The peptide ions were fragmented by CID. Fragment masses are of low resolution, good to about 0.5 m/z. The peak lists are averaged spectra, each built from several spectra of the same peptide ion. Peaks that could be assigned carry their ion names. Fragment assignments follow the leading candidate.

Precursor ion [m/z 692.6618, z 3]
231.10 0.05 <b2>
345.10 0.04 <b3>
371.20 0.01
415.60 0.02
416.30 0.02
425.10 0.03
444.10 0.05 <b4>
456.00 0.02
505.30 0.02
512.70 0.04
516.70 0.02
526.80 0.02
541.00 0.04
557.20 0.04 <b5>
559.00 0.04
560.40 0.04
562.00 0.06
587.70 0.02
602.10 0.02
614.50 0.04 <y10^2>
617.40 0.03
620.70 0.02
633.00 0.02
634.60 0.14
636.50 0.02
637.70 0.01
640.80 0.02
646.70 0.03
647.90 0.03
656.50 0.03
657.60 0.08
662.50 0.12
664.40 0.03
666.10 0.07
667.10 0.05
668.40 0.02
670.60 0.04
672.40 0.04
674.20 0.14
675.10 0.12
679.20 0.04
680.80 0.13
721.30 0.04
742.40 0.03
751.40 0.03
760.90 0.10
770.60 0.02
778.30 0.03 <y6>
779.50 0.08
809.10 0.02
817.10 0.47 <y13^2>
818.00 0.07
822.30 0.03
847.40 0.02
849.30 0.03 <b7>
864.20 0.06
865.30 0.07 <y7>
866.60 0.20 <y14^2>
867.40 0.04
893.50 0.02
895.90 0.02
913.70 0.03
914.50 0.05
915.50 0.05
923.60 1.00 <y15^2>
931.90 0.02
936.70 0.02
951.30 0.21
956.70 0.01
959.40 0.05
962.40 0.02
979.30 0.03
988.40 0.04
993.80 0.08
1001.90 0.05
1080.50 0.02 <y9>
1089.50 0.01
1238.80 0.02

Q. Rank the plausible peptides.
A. TENVLEYFSQSPFYSHK, probability 0.99

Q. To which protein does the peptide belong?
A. Mediator of RNA polymerase II transcription subunit 6 (med6, Q9US45), residues 30 to 46.

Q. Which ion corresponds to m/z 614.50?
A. That's y10^2 at m/z 614.50, in other words the last 10 residues (FSQSPFYSHK), charge 2+.